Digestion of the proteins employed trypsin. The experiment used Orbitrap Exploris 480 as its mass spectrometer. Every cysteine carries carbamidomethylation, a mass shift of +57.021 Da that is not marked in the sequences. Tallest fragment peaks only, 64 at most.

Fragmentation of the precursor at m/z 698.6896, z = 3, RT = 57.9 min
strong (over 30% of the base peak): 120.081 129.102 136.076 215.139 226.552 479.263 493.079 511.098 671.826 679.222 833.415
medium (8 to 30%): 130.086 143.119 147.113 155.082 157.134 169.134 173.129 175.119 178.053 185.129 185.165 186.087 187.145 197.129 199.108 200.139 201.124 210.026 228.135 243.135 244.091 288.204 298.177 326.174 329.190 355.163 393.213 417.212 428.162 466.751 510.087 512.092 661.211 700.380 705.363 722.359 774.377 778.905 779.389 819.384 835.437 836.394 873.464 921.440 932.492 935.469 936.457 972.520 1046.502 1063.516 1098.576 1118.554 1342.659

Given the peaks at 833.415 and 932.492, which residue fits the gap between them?
The step is 99.077; valine (V) has residue mass 99.068 and matches it.

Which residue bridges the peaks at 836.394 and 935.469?
The gap comes to 99.075. The residue that fits is valine (V), residue mass 99.068.

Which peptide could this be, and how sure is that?
* HVEIPEQVVQVNDDVM[Oxidation]VK [0.99]

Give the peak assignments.
129.102 (y1-H2O) | 130.086 (y1-NH3) | 147.113 (y1) | 393.213 (y3) | 417.212 (b7++) | 466.751 (b8++) | 479.263 (b4) | 705.363 (b6) | 833.415 (b7) | 836.394 (y7) | 932.492 (b8) | 935.469 (y8) | 1046.502 (y9-NH3) | 1063.516 (y9)

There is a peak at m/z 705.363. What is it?
The annotation at m/z 705.363 is b6, which stands for the first 6 residues (HVEIPE), charge 1+.